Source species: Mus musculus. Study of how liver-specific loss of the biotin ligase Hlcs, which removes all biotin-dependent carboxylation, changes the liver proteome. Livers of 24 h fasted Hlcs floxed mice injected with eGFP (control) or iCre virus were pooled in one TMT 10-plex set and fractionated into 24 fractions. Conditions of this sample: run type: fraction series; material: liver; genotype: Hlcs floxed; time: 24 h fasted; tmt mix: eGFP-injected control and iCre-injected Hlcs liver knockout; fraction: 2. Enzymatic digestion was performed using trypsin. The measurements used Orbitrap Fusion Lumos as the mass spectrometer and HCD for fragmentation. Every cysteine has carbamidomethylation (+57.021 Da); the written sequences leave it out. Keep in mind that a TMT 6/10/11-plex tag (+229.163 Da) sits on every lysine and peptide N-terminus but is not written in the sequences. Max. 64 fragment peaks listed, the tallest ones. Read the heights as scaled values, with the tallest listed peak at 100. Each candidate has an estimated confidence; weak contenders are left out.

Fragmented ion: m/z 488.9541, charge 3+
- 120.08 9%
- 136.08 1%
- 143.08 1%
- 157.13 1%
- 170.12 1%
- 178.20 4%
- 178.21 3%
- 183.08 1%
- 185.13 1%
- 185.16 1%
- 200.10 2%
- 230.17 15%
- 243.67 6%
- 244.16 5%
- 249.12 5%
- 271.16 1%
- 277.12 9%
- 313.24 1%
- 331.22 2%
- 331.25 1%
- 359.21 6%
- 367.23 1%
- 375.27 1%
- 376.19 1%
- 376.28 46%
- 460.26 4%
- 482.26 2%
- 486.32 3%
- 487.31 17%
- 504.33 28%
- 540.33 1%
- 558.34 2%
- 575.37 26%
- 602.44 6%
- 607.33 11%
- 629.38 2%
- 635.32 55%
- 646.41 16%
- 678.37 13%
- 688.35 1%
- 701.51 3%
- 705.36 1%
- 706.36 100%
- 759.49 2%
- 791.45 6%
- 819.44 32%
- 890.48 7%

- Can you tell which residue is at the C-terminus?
  Lysine [K].

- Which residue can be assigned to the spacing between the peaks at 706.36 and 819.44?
  Measured gap 113.08 versus residue mass 113.08: a match to leucine or isoleucine (L/I).

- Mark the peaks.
    376.28 y1 +K
  504.33 y2 +Q
  575.37 y3 +A
  646.41 y4 +A
  759.49 y5 +L
  359.21 b1 +E
  635.32 b3 +EF
  706.36 b4 +A
  819.44 b5 +L
  890.48 b6 +A
  486.32 y2-H2O
  487.31 y2-NH3
  244.16 y2-NH3++
  558.34 y3-NH3
  629.38 y4-NH3
  688.35 b4-H2O
  331.22 a1
  460.26 a2
  607.33 a3
  678.37 a4
  791.45 a5
  143.08 int. AA
  157.13 int. AL-CO
  185.13 int. AL
  200.10 int. AQ
  249.12 int. EF-CO
  277.12 int. EF
  120.08 immonium F
  230.17 tag ion

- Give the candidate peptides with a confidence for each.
  EEFALAAQK (prob. 0.99)

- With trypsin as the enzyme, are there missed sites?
  Count: 0.

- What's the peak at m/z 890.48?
  m/z 890.48 is b6: the first 6 residues (EEFALA), charge 1+.

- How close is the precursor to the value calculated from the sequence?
  The theoretical m/z is 488.9536, which gives an error of +1.0 ppm.

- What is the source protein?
  Electrogenic aspartate/glutamate antiporter SLC25A13, mitochondrial (Slc25a13, Q9QXX4), residues 252 to 260.